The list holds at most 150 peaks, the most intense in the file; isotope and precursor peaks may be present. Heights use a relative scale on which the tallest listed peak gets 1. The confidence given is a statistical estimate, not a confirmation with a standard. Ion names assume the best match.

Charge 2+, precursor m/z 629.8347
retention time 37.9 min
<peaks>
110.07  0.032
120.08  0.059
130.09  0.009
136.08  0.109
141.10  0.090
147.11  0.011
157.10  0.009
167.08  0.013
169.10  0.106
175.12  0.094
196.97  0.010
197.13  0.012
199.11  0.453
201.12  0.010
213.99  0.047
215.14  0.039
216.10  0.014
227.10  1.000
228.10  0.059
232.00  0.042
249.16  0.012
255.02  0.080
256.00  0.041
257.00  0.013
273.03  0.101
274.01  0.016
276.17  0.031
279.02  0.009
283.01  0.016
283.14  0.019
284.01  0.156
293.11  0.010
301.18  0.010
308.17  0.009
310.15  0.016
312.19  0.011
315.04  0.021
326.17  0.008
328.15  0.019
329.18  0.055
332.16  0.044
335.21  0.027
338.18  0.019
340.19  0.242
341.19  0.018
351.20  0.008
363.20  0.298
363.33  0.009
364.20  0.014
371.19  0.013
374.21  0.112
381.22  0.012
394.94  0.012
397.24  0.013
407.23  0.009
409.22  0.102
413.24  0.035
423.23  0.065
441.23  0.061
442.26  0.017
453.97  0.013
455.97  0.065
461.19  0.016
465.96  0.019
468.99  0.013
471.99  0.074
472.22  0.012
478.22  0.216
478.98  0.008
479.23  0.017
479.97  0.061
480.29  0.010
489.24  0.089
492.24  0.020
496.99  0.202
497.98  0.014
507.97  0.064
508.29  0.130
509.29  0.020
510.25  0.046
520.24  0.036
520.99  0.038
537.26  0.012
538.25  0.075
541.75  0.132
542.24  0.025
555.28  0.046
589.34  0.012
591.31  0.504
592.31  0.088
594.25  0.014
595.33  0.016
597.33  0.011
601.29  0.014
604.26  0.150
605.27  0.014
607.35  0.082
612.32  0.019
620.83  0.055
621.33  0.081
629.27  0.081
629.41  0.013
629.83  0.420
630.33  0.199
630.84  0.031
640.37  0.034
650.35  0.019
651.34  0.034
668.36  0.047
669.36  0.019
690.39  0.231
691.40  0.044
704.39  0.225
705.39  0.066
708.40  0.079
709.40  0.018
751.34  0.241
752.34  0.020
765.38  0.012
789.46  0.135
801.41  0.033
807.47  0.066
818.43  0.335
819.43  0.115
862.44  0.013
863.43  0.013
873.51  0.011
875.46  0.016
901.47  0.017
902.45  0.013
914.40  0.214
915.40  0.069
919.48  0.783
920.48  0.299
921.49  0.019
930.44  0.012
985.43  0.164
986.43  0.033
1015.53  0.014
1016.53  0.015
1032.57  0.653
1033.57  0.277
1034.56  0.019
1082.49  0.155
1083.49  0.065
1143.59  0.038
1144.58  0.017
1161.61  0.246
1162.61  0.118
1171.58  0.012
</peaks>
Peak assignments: 175.12 y1 | 276.17 y2 | 363.20 y3 | 478.22 y4 | 591.31 y5 | 704.39 y6 | 818.43 y7 | 919.48 y8 | 1032.57 y9 | 1161.61 y10 | 227.10 b2 | 340.19 b3 | 441.23 b4 | 555.28 b5 | 668.36 b6 | 461.19 y4-NH3 | 801.41 y7-NH3 | 901.47 y8-H2O | 902.45 y8-NH3 | 1015.53 y9-NH3 | 1143.59 y10-H2O | 1144.58 y10-NH3 | 423.23 b4-H2O | 537.26 b5-H2O | 538.25 b5-NH3 | 650.35 b6-H2O | 651.34 b6-NH3 | 199.11 a2 | 312.19 a3 | 413.24 a4 | 640.37 a6 | 620.83 p-H2O++ | 621.33 p-NH3++ | 629.83 p++ | 197.13 internal IT-H2O | 215.14 internal IT | 216.10 internal TN | 329.18 internal ITN | 228.10 b2 M+1 | 341.19 b3 M+1 | 364.20 y3 M+1 | 479.23 y4 M+1 | 592.31 y5 M+1 | 630.33 p++ M+1 | 630.84 p++ M+2 | 669.36 b6 M+1 | 705.39 y6 M+1 | 819.43 y7 M+1 | 920.48 y8 M+1 | 921.49 y8 M+2 | 1016.53 y9-NH3 M+1 | 1033.57 y9 M+1 | 1162.61 y10 M+1
Top hit: PEITNLIN[Deamidated]STR (99%)
Elemental formula: C53H91N15O20
Calculated mass: 1257.6565 Da
Cleavages seen: 10 of 10
Taxon: Homo sapiens
Precursor neutral mass: 1257.655 Da

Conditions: Sample source (organism): Homo sapiens. Tandem mass spectra were obtained by HCD.